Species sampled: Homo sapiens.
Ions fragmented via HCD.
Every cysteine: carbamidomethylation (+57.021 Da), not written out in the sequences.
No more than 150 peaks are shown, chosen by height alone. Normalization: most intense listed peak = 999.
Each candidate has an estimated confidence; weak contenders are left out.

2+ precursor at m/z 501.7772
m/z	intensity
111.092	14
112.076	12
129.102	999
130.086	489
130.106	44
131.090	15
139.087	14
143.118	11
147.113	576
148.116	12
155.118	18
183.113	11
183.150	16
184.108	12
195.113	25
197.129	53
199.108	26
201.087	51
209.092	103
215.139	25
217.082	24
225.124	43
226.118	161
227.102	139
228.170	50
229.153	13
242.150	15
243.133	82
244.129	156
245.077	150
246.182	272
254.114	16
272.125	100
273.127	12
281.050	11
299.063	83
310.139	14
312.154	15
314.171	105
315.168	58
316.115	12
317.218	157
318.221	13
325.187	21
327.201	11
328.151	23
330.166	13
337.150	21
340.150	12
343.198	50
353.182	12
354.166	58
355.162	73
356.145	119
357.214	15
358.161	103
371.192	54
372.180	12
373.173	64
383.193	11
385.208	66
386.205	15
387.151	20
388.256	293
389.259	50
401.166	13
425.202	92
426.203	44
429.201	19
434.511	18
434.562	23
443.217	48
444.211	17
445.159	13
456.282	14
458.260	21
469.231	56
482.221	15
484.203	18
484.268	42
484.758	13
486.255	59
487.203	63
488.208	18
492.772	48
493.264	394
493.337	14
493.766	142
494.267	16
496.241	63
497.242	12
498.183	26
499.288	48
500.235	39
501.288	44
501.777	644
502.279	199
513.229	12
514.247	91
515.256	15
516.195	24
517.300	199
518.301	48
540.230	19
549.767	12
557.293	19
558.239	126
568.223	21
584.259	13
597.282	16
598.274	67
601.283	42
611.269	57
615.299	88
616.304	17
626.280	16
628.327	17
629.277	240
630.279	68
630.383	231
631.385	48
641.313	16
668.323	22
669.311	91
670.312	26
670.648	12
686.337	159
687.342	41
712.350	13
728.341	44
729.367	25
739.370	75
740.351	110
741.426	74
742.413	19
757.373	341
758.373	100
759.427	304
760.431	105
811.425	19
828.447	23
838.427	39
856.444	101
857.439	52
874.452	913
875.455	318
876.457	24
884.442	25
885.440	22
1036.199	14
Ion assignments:
* 147.113 = y1 +K
* 246.182 = y2 +V
* 317.218 = y3 +A
* 388.256 = y4 +A
* 517.300 = y5 +E
* 630.383 = y6 +I
* 759.427 = y7 +E
* 874.452 = y8 +D
* 244.129 = b2 +KD
* 373.173 = b3 +E
* 486.255 = b4 +I
* 615.299 = b5 +E
* 686.337 = b6 +A
* 757.373 = b7 +A
* 856.444 = b8 +V
* 129.102 = y1-18
* 130.086 = y1-17
* 228.170 = y2-18
* 229.153 = y2-17
* 499.288 = y5-18
* 226.118 = b2-18
* 227.102 = b2-17
* 355.162 = b3-18
* 356.145 = b3-17
* 469.231 = b4-17
* 598.274 = b5-17
* 668.323 = b6-18
* 669.311 = b6-17
* 739.370 = b7-18
* 740.351 = b7-17
* 838.427 = b8-18
* 458.260 = a4
* 828.447 = a8
* 492.772 = precursor-18(2+)
* 493.264 = precursor-17(2+)
* 501.777 = precursor(2+)
* 201.087 = int. EA
* 215.139 = int. EI-28
* 217.082 = int. DE-28
* 225.124 = int. EI-18
* 242.150 = int. AAV
* 243.133 = int. EI
* 245.077 = int. DE
* 254.114 = int. EAA-18
* 272.125 = int. EAA
* 314.171 = int. IEA
* 340.150 = int. DEI-18
* 354.166 = int. EIE-18
* 358.161 = int. DEI
* 371.192 = int. EAAV
* 372.180 = int. EIE
* 385.208 = int. IEAA
* 443.217 = int. EIEA
* 487.203 = int. DEIE
* 130.106 = y1-18 iso1
* 131.090 = y1-17 iso1
* 148.116 = y1 iso1
* 273.127 = int. EAA iso1
* 318.221 = y3 iso1
* 389.259 = y4 iso1
* 488.208 = int. DEIE iso1
* 493.766 = precursor-17(2+) iso1
* 494.267 = precursor-17(2+) iso2
* 502.279 = precursor(2+) iso1
* 518.301 = y5 iso1
* 616.304 = b5 iso1
* 631.385 = y6 iso1
* 670.312 = b6-17 iso1
* 687.342 = b6 iso1
* 758.373 = b7 iso1
* 760.431 = y7 iso1
* 875.455 = y8 iso1
* 876.457 = y8 iso2
Peptide matches: {"KDEIEAAVK": "99%"}
Monoisotopic mass: 1001.5393 Da; Precursor mass error: +0.5 ppm; Cleavages seen: 8 of 8; Species: Homo sapiens